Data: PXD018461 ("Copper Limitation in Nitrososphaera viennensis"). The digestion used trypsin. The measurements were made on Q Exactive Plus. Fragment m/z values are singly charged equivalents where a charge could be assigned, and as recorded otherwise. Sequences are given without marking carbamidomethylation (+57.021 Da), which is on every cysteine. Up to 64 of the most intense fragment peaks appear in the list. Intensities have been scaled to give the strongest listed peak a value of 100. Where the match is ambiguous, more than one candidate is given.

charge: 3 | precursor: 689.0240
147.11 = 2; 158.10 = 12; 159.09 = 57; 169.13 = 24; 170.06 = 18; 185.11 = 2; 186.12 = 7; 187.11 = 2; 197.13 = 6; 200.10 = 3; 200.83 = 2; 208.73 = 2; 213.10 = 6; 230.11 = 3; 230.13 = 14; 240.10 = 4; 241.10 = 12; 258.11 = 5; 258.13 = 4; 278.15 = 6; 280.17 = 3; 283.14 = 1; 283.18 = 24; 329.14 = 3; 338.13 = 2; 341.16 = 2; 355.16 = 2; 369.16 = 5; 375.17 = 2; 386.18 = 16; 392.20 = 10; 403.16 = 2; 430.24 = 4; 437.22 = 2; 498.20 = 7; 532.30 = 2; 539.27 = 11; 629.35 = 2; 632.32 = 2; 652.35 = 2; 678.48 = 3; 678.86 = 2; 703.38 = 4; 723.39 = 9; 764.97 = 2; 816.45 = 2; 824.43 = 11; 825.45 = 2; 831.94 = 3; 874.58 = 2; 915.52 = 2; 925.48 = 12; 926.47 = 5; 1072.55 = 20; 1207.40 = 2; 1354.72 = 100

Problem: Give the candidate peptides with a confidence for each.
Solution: WAQEPVPGKFTTALFNMK
Estimated confidence: firm

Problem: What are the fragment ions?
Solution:
y1: 147.11
imm W: 159.09
PV-CO internal: 169.13
GK internal: 186.12
PV internal: 197.13
AQ internal: 200.10
a2: 230.13
b2: 258.13
y2: 278.15
PGK internal: 283.18
AQE internal: 329.14
QEP internal: 355.16
b3-NH3: 369.16
y3-NH3: 375.17
b3: 386.18
y3: 392.20
PGKF internal: 430.24
b4-NH3: 498.20
y4: 539.27
y5: 652.35
y6: 723.39
y7: 824.43
y15-NH3 2+: 831.94
y8: 925.48
y9: 1072.55
y12: 1354.72

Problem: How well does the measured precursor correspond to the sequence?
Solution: Expected m/z 689.0240; deviation 0.0 ppm.

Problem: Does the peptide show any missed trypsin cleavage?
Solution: 1 altogether: after K9.

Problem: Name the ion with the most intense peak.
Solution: m/z 1354.72 corresponds to y12, i.e. the last 12 residues (PGKFTTALFNMK), charge 1+.

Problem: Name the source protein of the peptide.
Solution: ferredoxin--NADP(+) reductase (NVIE_017400, A0A060HS70), residues 78 to 95.